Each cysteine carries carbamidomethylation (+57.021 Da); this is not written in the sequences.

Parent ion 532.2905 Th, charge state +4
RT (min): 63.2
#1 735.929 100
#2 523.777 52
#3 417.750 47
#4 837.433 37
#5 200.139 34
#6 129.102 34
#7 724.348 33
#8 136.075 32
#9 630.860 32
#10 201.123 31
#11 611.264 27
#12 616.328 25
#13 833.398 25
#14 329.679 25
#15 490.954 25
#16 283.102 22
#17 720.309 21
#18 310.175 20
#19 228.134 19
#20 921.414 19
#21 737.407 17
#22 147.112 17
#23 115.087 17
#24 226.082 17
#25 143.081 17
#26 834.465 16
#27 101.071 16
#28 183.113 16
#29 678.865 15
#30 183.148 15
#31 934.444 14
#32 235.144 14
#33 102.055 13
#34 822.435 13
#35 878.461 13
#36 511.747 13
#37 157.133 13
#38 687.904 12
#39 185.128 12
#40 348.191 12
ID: ENGQQVPILVRPHPTVEGR
Estimated confidence: low, 60%
Other candidates: n/a
Fragment annotation: y6++ = 329.679, y11++ = 630.860, y13++ +PI = 735.929, y13+++ = 490.954, b2-H2O = 226.082, b3-H2O = 283.102, a1 = 102.055, imm(Q) = 101.071

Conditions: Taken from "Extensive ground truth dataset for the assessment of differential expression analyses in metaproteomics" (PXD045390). Protein digestion was performed with trypsin. Mass spectrometer Orbitrap Exploris 480, fragmentation HCD.